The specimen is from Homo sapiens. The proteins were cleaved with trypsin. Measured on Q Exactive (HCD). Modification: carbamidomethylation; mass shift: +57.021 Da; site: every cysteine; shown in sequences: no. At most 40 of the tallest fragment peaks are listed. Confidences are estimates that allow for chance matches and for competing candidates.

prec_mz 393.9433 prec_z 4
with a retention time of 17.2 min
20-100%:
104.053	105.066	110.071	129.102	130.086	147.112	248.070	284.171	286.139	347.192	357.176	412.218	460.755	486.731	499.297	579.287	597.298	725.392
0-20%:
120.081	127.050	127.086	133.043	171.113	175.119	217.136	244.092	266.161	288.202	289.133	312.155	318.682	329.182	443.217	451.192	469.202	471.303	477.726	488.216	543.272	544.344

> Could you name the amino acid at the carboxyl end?
Lysine (K)

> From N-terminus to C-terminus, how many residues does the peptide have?
Residues: 14.

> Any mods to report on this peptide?
None to report.

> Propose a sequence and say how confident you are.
{"LGDAMLSCKPSEHK": 0.99}

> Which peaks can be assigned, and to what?
129.102 y1-H2O | 597.298 y5 | 110.071 imm. H | 286.139 b3 | 486.731 y8++ | 104.053 imm. M | 147.112 y1 | 357.176 b4 | 130.086 y1-NH3 | 579.287 y5-H2O | 284.171 y2 | 725.392 y6 | 248.070 internal SC | 244.092 internal GDA | 543.272 y9++ | 329.182 a4 | 266.161 y2-H2O | 451.192 internal PSEH | 289.133 internal CK | 443.217 y7++ | 133.043 imm. C(cam) | 477.726 y8-H2O++ | 171.113 b2 | 488.216 b5

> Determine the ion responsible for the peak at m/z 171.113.
The annotation at m/z 171.113 is b2, which stands for the first 2 residues (LG), charge 1+.

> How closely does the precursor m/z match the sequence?
The error is +0.3 ppm, given a calculated m/z of 393.9432.

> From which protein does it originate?
F-box only protein 40 (FBXO40, Q9UH90), residues 363 to 376.

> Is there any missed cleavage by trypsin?
The peptide contains none.